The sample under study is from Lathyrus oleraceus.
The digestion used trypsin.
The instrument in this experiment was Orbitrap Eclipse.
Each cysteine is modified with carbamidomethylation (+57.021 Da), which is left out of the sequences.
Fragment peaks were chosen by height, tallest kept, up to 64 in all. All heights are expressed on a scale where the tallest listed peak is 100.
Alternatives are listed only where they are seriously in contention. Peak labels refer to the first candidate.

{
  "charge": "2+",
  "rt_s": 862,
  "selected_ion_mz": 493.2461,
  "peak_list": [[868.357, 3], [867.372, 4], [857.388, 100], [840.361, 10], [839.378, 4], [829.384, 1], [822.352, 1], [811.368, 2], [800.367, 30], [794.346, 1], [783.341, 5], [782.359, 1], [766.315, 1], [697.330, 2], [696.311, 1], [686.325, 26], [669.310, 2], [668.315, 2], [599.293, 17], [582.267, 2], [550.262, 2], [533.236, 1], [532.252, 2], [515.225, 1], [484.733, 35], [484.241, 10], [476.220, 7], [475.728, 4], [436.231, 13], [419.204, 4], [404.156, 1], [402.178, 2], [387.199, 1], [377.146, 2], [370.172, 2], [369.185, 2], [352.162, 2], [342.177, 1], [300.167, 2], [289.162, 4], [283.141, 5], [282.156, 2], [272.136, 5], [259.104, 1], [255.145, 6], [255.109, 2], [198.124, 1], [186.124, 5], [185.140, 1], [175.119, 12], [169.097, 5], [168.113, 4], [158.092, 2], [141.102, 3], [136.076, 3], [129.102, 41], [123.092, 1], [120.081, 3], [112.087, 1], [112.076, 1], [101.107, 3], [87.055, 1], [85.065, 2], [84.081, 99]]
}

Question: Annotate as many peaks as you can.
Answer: 175.119 y1, 289.162 y2, 436.231 y3, 599.293 y4, 686.325 y5, 800.367 y6, 857.388 y7, 186.124 b2, 300.167 b3, 387.199 b4, 550.262 b5, 697.330 b6, 811.368 b7, 158.092 y1-NH3, 272.136 y2-NH3, 419.204 y3-NH3, 582.267 y4-NH3, 668.315 y5-H2O, 782.359 y6-H2O, 783.341 y6-NH3, 839.378 y7-H2O, 840.361 y7-NH3, 168.113 b2-H2O, 169.097 b2-NH3, 282.156 b3-H2O, 283.141 b3-NH3, 369.185 b4-H2O, 370.172 b4-NH3, 532.252 b5-H2O, 533.236 b5-NH3, 794.346 b7-NH3, 101.107 a1, 484.241 parent-H2O++, 484.733 parent-NH3++, 259.104 internal GNS, 84.081 immonium K-NH3, 87.055 immonium N, 112.087 immonium R-NH3, 120.081 immonium F, 136.076 immonium Y

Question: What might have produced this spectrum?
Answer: KGNSYFNR
Reliability: 99%

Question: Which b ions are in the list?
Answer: b2, b3, b4, b5, b6 and b7.

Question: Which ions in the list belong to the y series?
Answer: y1, y2, y3, y4, y5, y6 and y7.